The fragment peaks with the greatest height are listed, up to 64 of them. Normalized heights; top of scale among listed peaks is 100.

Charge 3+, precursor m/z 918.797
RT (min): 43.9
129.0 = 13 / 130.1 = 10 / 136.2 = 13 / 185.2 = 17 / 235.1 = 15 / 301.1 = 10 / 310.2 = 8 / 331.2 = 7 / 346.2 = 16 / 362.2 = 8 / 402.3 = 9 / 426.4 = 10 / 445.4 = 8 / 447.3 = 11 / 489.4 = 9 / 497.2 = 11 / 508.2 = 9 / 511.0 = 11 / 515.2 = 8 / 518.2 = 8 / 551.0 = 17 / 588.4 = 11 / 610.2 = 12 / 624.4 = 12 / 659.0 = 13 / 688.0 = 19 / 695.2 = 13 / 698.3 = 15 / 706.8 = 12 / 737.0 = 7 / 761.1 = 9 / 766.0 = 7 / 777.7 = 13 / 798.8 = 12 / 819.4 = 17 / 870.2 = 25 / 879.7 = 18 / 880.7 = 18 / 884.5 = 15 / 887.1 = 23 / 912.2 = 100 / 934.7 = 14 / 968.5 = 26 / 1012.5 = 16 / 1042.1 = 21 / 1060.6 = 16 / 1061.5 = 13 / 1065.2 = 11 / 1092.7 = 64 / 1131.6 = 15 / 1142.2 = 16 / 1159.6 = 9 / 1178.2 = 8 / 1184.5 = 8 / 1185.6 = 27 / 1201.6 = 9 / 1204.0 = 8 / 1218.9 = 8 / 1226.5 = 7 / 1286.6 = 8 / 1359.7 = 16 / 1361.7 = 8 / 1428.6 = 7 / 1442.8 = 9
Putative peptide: LAAESVTFIGPDTHAIHAM(ox)GDKIESK
How sure: 90%
PTMs: oxidation on M19; Molecular formula: C120H192N32O40S; Calculated mass: 2753.3694 Da; Share of listed intensity explained: 41%; Backbone bonds with an ion: 10 of 25; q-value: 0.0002; Source protein: Propionyl-CoA carboxylase alpha chain, mitochondrial (pcca.L, A0A1L8HH71); Protein positions: 152-177; Species: Xenopus laevis; Observed mass: 2753.369 Da
Fragment assignments:
129.0 = 13 unknown / 130.1 = 10 unknown / 136.2 = 13 unknown / 185.2 = 17 b2+ / 235.1 = 15 unknown / 301.1 = 10 unknown / 310.2 = 8 unknown / 331.2 = 7 unknown / 346.2 = 16 y3-NH3+ / 362.2 = 8 unknown / 402.3 = 9 unknown / 426.4 = 10 unknown / 445.4 = 8 unknown / 447.3 = 11 unknown / 489.4 = 9 unknown / 497.2 = 11 unknown / 508.2 = 9 unknown / 511.0 = 11 unknown / 515.2 = 8 unknown / 518.2 = 8 unknown / 551.0 = 17 unknown / 588.4 = 11 unknown / 610.2 = 12 unknown / 624.4 = 12 unknown / 659.0 = 13 unknown / 688.0 = 19 unknown / 695.2 = 13 y19+++ / 698.3 = 15 unknown / 706.8 = 12 unknown / 737.0 = 7 unknown / 761.1 = 9 unknown / 766.0 = 7 unknown / 777.7 = 13 y14++ / 798.8 = 12 unknown / 819.4 = 17 b8+ / 870.2 = 25 b25+++ / 879.7 = 18 unknown / 880.7 = 18 unknown / 884.5 = 15 unknown / 887.1 = 23 unknown / 912.2 = 100 y17++ / 934.7 = 14 unknown / 968.5 = 26 y18++ / 1012.5 = 16 unknown / 1042.1 = 21 y19++ / 1060.6 = 16 unknown / 1061.5 = 13 unknown / 1065.2 = 11 unknown / 1092.7 = 64 y20++ / 1131.6 = 15 y10+ / 1142.2 = 16 y21++ / 1159.6 = 9 unknown / 1178.2 = 8 unknown / 1184.5 = 8 unknown / 1185.6 = 27 y22++ / 1201.6 = 9 b12+ / 1204.0 = 8 unknown / 1218.9 = 8 unknown / 1226.5 = 7 y11-H2O+ / 1286.6 = 8 unknown / 1359.7 = 16 unknown / 1361.7 = 8 unknown / 1428.6 = 7 unknown / 1442.8 = 9 unknown

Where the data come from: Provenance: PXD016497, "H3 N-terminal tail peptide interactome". Source organism: Xenopus laevis. Conditions of this sample: material: egg extract; extract: biotinylated H3.3 N-terminal tail peptide pull-down, streptavidin beads. Enzymatic digestion was performed using trypsin. Spectra were acquired by HCD fragmentation; the instrument was Orbitrap Fusion. Fragment masses are of low resolution, good to about 0.5 m/z.